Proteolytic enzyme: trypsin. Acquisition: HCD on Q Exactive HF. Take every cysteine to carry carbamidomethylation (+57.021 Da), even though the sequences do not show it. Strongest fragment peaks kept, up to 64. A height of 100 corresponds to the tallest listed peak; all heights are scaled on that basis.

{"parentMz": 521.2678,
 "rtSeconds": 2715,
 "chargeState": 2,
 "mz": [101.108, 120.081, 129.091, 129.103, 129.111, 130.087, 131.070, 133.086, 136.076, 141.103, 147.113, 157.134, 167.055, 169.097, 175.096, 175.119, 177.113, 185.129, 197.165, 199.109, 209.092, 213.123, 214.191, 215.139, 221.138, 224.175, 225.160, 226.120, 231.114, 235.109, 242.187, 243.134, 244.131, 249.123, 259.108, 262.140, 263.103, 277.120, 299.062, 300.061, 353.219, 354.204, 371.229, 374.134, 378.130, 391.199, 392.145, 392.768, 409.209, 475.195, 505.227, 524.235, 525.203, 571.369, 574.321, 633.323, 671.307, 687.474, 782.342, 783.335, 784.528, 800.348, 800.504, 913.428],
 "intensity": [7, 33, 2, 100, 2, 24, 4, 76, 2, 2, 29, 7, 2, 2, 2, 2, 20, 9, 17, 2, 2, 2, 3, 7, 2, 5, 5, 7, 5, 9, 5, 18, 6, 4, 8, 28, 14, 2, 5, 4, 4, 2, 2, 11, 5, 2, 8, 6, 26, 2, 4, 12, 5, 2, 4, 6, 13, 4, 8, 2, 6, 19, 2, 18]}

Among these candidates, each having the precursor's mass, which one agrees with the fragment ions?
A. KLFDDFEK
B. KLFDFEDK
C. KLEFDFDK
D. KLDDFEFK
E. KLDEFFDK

Answer: C (KLEFDFDK). Matched b and y ion counts: 4 for A, 5 for B, 10 for C, 4 for D and 7 for E.

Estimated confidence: almost certain, 99%
Annotation: {"101.11": "a(1)", "120.08": "immonium F", "129.10": "y(1)-18", "130.09": "y(1)-17", "147.11": "y(1)", "214.19": "a(2)", "224.18": "b(2)-18", "225.16": "b(2)-17", "242.19": "b(2)", "244.13": "y(2)-18", "262.14": "y(2)", "353.22": "b(3)-18", "354.20": "b(3)-17", "371.23": "b(3)", "374.13": "internal EFD-18", "378.13": "internal DFD", "391.20": "y(3)-18", "392.15": "internal EFD", "409.21": "y(3)", "505.23": "internal LEFD", "524.24": "y(4)", "633.32": "b(5)", "671.31": "y(5)", "782.34": "y(6)-18", "800.35": "y(6)", "913.43": "y(7)"}